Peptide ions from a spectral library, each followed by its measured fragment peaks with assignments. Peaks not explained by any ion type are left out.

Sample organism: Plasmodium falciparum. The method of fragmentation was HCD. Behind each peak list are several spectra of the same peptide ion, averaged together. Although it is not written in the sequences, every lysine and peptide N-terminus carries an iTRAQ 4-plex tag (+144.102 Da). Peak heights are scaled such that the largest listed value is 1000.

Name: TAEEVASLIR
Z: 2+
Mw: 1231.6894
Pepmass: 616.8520
masses: [145.108, 175.119, 218.162, 246.157, 317.194, 401.286, 418.242, 446.237, 488.320, 547.285, 557.269, 559.356, 575.280, 607.847, 658.425, 674.348, 745.383, 769.454, 787.466, 814.406, 832.414, 898.500, 916.508, 927.492, 987.547]
heights: [271, 115, 296, 146, 68, 69, 152, 494, 268, 128, 78, 674, 1000, 782, 841, 400, 257, 64, 627, 344, 156, 71, 394, 177, 841]
ion: ["intact tag", "y1", "a1", "b1", "b2", "y3", "a3", "b3", "y4", "a4", "b4-H2O", "y5", "b4", "p-H2O^2+", "y6", "b5", "b6", "y7-H2O", "y7", "b7-H2O", "b7", "y8-H2O", "y8", "b8-H2O", "y9"]
Confidence: 99%

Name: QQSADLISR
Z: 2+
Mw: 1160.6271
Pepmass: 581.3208
masses: [145.109, 158.092, 175.119, 273.168, 274.103, 375.234, 401.225, 470.249, 470.307, 488.319, 541.286, 559.298, 572.313, 572.806, 603.347, 657.294, 674.323, 674.384, 761.415, 787.402, 871.462, 872.447, 889.472, 900.488]
heights: [244, 82, 124, 123, 40, 54, 53, 63, 34, 1000, 55, 78, 200, 733, 130, 124, 628, 122, 321, 187, 72, 167, 418, 47]
ion: ["intact tag", "y1-NH3", "y1", "b1", "int. SAD", "y3", "b2", "b3-H2O", "y4-H2O", "y4", "b4-H2O", "b4", "p-H2O^2+", "p-NH3^2+", "y5", "b5-NH3", "b5", "y6", "y7", "b6", "y8-H2O", "y8-NH3", "y8", "b7"]
Confidence: 99%

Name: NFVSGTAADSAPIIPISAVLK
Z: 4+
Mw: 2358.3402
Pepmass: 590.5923
masses: [145.109, 256.094, 258.110, 258.146, 259.153, 274.105, 280.167, 282.183, 291.217, 298.178, 324.230, 369.216, 404.302, 406.223, 436.293, 468.285, 477.298, 503.371, 505.293, 574.408, 592.325, 649.347, 661.441, 732.385, 750.397, 774.526, 803.423, 821.433, 871.580, 892.471, 1007.497, 1076.519, 1147.558, 1165.569]
heights: [95, 153, 74, 68, 76, 46, 120, 60, 1000, 124, 164, 161, 779, 185, 92, 84, 61, 233, 346, 122, 103, 92, 355, 249, 146, 53, 98, 136, 377, 56, 45, 51, 64, 51]
ion: ["intact tag", "int. ADS-H2O", "int. AAD", "int. SAV", "b1", "int. ADS", "int. PIS-H2O", "int. API", "y1", "int. PIS", "int. PII", "int. SAPI", "y2", "b2", "y7^2+", "int. PISAV", "a3", "y3", "b3", "y4", "b4", "b5", "y5", "b6-H2O", "b6", "y6", "b7-H2O", "b7", "y7", "b8", "b9", "b10-H2O", "b11-H2O", "b11"]
Confidence: 99%

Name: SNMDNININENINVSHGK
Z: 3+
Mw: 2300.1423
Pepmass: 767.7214
masses: [110.071, 145.108, 200.139, 225.098, 226.081, 228.133, 244.092, 291.214, 346.183, 348.236, 449.229, 449.764, 471.220, 477.223, 485.294, 506.788, 562.799, 571.307, 572.327, 592.251, 628.332, 671.397, 706.294, 762.044, 785.440, 819.378, 898.523, 916.394, 933.420, 1046.505]
heights: [195, 248, 64, 66, 132, 84, 91, 1000, 81, 760, 93, 76, 68, 70, 482, 65, 67, 110, 879, 489, 83, 277, 738, 169, 423, 348, 95, 69, 370, 106]
ion: ["Imm-H", "intact tag", "int. NI-CO", "int. SH", "int. NE-H2O", "int. NI", "int. NE", "y1", "b2", "y2", "a3", "y7^2+", "int. NINE", "b3", "y3", "y8^2+", "y9-NH3^2+", "y9^2+", "y4", "b4", "y10^2+", "y5", "b5", "p-NH3^3+", "y6", "b6", "y7", "b7-NH3", "b7", "b8"]
Confidence: 99%

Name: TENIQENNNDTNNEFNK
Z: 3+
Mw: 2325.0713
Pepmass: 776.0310
masses: [101.071, 102.055, 145.108, 198.088, 199.072, 200.140, 201.099, 202.083, 216.099, 217.083, 218.162, 226.083, 228.135, 229.094, 230.078, 244.094, 246.158, 258.109, 291.216, 340.127, 344.121, 358.137, 375.201, 388.233, 405.259, 461.250, 489.245, 535.303, 552.328, 574.334, 584.318, 602.329, 663.362, 681.372, 702.397, 713.364, 730.389, 778.390, 795.415, 831.435, 842.409, 859.432, 892.432, 909.459, 973.476, 993.478, 1010.505, 1087.517, 1108.510, 1125.536]
heights: [108, 131, 244, 55, 91, 57, 43, 82, 138, 78, 51, 123, 54, 265, 165, 122, 103, 54, 761, 43, 71, 61, 148, 145, 707, 74, 1000, 56, 691, 334, 50, 899, 151, 273, 79, 49, 569, 77, 242, 38, 47, 317, 109, 182, 125, 72, 142, 60, 57, 85]
ion: ["Imm-Q", "Imm-E", "intact tag", "int. TN-H2O", "int. DT-H2O", "int. NI-CO", "int. NN-CO", "int. ND-CO", "int. TN", "int. DT", "a1", "int. EN-H2O", "int. NI", "int. NN", "int. ND", "int. EN", "b1", "int. QE", "y1", "int. ENN-H2O", "int. NND", "int. ENN", "b2", "y2-NH3", "y2", "a3", "b3", "y3-NH3", "y3", "a4", "b4-H2O", "b4", "y4-H2O", "y4", "a5", "b5-NH3", "b5", "y5-NH3", "y5", "a6", "b6-NH3", "b6", "y6-NH3", "y6", "b7", "y7-NH3", "y7", "b8", "y8-NH3", "y8"]
Confidence: 99%